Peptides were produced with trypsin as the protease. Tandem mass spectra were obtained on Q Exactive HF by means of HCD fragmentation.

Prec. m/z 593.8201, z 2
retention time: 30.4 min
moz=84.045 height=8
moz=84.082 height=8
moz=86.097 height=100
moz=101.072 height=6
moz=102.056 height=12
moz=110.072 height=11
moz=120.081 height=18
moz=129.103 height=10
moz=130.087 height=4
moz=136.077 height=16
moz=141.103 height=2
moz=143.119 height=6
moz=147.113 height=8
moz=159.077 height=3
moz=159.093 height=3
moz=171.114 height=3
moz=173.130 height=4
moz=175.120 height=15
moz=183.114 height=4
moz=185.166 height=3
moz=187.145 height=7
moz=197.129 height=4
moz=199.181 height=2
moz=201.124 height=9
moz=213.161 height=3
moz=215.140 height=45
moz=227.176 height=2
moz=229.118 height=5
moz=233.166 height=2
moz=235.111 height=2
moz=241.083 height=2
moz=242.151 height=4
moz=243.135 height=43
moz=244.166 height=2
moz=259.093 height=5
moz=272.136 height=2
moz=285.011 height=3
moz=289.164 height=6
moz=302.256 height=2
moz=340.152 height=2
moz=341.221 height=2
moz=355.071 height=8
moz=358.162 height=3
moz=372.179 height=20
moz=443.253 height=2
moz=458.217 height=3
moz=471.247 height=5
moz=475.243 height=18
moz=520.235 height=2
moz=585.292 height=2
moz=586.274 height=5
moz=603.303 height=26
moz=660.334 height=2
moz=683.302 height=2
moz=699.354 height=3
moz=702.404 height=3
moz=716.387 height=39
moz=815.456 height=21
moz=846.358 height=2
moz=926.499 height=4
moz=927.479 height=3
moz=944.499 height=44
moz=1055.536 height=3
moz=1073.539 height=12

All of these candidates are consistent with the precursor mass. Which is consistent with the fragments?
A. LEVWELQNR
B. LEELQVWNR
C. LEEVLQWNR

Answer: C

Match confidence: very strong
Peak identities: E-H2O immonium 84.045; L/I immonium 86.097; Q immonium 101.072; E immonium 102.056; W immonium 159.093; y1 175.120; internal VL-CO 185.166; internal EV-CO 201.124; internal VL 213.161; a2 215.140; internal EV 229.118; internal EE-H2O 241.083; internal LQ 242.151; b2 243.135; internal EE 259.093; y2-NH3 272.136; y2 289.164; internal EEV-H2O 340.152; internal VLQ 341.221; internal EEV 358.162; b3 372.179; a4 443.253; y3-NH3 458.217; b4 471.247; y3 475.243; y4-H2O 585.292; y4-NH3 586.274; y4 603.303; y5-NH3 699.354; y5 716.387; y6 815.456; y7-NH3 927.479; y7 944.499; y8-H2O 1055.536; y8 1073.539